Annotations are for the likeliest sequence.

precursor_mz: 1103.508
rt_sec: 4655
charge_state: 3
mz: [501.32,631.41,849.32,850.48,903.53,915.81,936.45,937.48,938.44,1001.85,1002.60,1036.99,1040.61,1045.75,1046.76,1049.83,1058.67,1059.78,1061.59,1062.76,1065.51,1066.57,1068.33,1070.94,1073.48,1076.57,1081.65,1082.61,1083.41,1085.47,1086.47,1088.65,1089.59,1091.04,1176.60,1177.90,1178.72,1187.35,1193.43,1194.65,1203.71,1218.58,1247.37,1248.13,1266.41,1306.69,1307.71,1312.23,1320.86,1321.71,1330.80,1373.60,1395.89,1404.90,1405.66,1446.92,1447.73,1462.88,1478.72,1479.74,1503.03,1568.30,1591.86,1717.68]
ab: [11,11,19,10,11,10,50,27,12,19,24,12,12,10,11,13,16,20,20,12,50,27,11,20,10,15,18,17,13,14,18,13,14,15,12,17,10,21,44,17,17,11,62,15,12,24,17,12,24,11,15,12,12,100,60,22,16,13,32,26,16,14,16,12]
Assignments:
631.41 → y5
849.32 → y7 +AM[+15.9949]
936.45 → y8 +S
1065.51 → y9 +E
1193.43 → y10 +Q
1306.69 → y11 +L
1478.72 → y13 +GD
1591.86 → y14 +L
1203.71 → y21^2
1247.37 → y22^2 +S
1320.86 → y23^2 +F
1404.90 → y25^2 +PA
501.32 → b5
903.53 → b9
1089.59 → b11 +AD
1218.58 → b12 +E
1717.68 → b16
915.81 → b17^2 +L
1001.85 → b19^2 +GD
1058.67 → b20^2 +L
1187.35 → b22^2 +QE
1266.41 → b24^2 +SA
1446.92 → b27^2 +M[+15.9949]DV
1330.80 → b25-H2O^2
850.48 → y7 isotope
937.48 → y8 isotope
1066.57 → y9 isotope
1307.71 → y11 isotope
1479.74 → y13 isotope
What it could be: {"VDGNDPAFSADEKEEILGDLQESAM[+15.9949]DVIER": "secure"}
Molecular formula: C138H218N36O56S
Theoretical neutral mass: 3307.5038 Da
Explained intensity: 57%
Bonds covered: 16 of 29
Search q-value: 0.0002
Source protein: Malate dehydrogenase (mdh, Q9P9L2)
Residues: 189-218
Precursor neutral mass: 3307.502 Da
Stretches of unproven order: V1-D5, P6-A7, A10-D11, K13-I16, G18-D19, D26-V27, I28-R30

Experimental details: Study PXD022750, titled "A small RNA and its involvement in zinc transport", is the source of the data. Biological source: Haloferax volcanii. Cells lysed by sonication; cytosolic and membrane fractions separated by ultracentrifugation; 20 µg protein by 1D SDS-PAGE, 10 gel slices, in-gel trypsin digestion; C18 nano-LC (EASY-nLC II), 86 min gradient, LTQ Orbitrap Velos Pro, label-free. Enzymatic digestion was performed using trypsin. Acquisition: CID on LTQ Orbitrap Velos. Fragments were measured at unit resolution, so match them within 0.5 m/z.